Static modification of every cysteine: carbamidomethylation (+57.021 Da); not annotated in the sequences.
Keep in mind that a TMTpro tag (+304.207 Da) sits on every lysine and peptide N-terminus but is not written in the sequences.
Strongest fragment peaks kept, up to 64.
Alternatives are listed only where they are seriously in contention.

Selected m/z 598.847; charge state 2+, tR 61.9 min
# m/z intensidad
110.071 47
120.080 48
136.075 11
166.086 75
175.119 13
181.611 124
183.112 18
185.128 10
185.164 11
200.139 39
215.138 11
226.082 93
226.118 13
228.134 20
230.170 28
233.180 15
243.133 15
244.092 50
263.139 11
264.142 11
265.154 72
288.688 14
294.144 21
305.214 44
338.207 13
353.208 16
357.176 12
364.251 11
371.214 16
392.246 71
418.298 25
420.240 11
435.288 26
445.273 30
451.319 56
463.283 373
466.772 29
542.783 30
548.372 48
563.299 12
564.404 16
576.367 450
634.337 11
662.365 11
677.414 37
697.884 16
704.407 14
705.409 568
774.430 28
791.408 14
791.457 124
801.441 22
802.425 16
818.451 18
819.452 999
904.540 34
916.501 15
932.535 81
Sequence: SALENIVF
Confidence: very high
Modified residues: only the fixed ones
Share of listed intensity explained: 83%
From protein: All trans-polyprenyl-diphosphate synthase PDSS2 (PDSS2, Q86YH6)
Neutral mass: 1195.679 Da
Cleavage: one end was not made by the enzyme
Residues the ladder does not order: none
Matched peaks:
mz,ion
120.080,imm(F)
166.086,y1
185.128,internal-AL
200.139,internal-NI-28
215.138,internal-LE-28
226.082,internal-EN-18
228.134,internal-NI
243.133,internal-LE
244.092,internal-EN
265.154,y2
305.214,tag ion
357.176,internal-LEN
364.251,a1
392.246,b1
435.288,a2
445.273,b2-18
463.283,b2
548.372,a3
576.367,b3
677.414,a4
705.409,b4
791.457,a5
801.441,b5-18
802.425,b5-17
819.452,b5
904.540,a6
932.535,b6

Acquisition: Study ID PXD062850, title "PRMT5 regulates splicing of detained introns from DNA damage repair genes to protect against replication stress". In terms of species, the sample is from Homo sapiens. Experimental condition: material: Merkel cell carcinoma cells. Digested with trypsin. Setup: Orbitrap Eclipse, HCD.